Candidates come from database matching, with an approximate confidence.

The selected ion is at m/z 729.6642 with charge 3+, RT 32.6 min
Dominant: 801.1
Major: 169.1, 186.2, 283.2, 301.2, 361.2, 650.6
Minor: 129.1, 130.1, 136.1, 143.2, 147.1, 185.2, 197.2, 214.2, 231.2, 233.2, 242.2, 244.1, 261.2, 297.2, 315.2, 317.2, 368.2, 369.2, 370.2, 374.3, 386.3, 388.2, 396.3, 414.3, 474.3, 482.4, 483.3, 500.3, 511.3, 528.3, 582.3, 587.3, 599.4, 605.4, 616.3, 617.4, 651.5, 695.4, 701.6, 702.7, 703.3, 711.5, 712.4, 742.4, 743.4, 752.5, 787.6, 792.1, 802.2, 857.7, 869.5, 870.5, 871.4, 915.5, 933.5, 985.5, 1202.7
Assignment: NVM(ox)LLPVGSC(cam)DDGAHSQNEK
Est. probability: 98%
Modifications: oxidation on M3 and carbamidomethylation on C10; Elemental formula: C88H143N27O34S2; Theoretical neutral mass: 2185.9732 Da; Protein match: Peptidase M20 dimerisation domain-containing protein (A0A913XXN4); Species: Exaiptasia diaphana; Precursor neutral mass: 2185.971 Da
Interpreted peaks: {"801.1": "y15++", "650.6": "b12-H2O++", "186.2": "a2", "361.2": "b3", "129.1": "y1-H2O", "214.2": "b2", "702.7": "y13++", "474.3": "b4", "742.4": "y6", "197.2": "b2-NH3", "870.5": "y8", "752.5": "y14++", "857.7": "y16++", "500.3": "y4-H2O", "1202.7": "b11", "605.4": "y5", "985.5": "y9", "147.1": "y1", "743.4": "y6 isotope", "871.4": "y8 isotope", "587.3": "b5 or y5-H2O"}

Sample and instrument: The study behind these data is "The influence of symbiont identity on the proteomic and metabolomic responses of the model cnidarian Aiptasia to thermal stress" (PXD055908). Sample: Exaiptasia diaphana. Digestion protease: trypsin. Fragment spectra were generated by HCD and measured on Orbitrap Fusion Lumos. MS2 resolution: low (0.5 m/z tolerance).